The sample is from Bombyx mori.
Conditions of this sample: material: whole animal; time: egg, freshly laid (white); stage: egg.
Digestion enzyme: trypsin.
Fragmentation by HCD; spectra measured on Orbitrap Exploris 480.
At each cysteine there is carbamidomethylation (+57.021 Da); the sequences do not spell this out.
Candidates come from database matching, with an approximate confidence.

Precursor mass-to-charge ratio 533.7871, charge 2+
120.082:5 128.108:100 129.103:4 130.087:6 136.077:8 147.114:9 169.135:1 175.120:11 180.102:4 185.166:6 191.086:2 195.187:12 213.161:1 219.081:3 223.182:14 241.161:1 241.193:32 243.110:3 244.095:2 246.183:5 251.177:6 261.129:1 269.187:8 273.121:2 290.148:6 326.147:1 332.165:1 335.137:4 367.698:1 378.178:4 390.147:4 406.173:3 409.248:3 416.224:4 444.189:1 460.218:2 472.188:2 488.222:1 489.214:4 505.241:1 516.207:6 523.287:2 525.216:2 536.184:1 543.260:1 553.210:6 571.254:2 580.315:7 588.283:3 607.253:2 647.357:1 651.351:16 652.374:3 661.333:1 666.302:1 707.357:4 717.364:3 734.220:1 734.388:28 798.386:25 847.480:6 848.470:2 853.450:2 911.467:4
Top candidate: [Acetyl]-LIM[Oxidation]AGNYVK
Probability: 85%
Close rivals: nothing close
PTMs: acetylation on the N-terminus and oxidation on M3 | Elemental formula: C48H79N11O14S | Calculated mass: 1065.5529 Da | Precursor error: +6.4 ppm | Backbone bonds with an ion: 8 of 8 | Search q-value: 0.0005 | Measured neutral mass: 1065.560 Da | Order taken from the database: none
Marked peaks:
128.11 a1
129.10 y1-18
130.09 y1-17
136.08 imm. Y
147.11 y1
191.09 internal M[Oxidation]A-28
219.08 internal M[Oxidation]A
241.19 a2
243.11 internal AGN
246.18 y2
251.18 b2-18
261.13 internal IM[Oxidation]
269.19 b2
332.17 internal IM[Oxidation]A
335.14 internal GNY
390.15 internal M[Oxidation]AGN
406.17 internal AGNY
409.25 y3
416.22 b3
523.29 y4
580.32 y5
651.35 y6
734.39 y7-64
798.39 y7
911.47 y8